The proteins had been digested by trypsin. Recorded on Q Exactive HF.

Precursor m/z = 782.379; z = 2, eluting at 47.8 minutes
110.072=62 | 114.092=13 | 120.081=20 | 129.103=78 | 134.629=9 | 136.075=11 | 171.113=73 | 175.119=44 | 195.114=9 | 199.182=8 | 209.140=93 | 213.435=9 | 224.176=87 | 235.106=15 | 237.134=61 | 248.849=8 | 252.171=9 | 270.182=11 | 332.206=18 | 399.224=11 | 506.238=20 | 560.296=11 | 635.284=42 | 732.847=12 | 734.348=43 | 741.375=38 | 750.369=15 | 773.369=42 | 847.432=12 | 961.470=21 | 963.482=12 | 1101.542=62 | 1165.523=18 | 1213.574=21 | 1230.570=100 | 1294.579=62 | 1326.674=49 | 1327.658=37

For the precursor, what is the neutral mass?
1562.743 Da. Working: subtract the proton mass 1.00728 from the m/z, then multiply by 2.

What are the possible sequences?
[Acetyl]-VKEGM[Oxidation]NIVEAMER
Reliability: 85%
Close rivals: VK[Acetyl]EGM[Oxidation]NIVEAMER, probability 5%

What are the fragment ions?
y1 175.119 | y4 506.238 | y5 635.284 | y6 734.348 | y7 847.432 | y8 961.470 | y10 1165.523 | y11 1294.579 | b2 270.182 | b3 399.224 | y11-CH4SO 1230.570 | b2-H2O 252.171 | a1 114.092 | parent-H2O 2+ 773.369

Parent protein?
Peptidyl-prolyl cis-trans isomerase A (PPIA, P62937), residues 132 to 144.

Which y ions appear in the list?
y1, y4, y5, y6, y7, y8, y10 and y11.

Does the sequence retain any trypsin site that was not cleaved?
missed=1; after K2.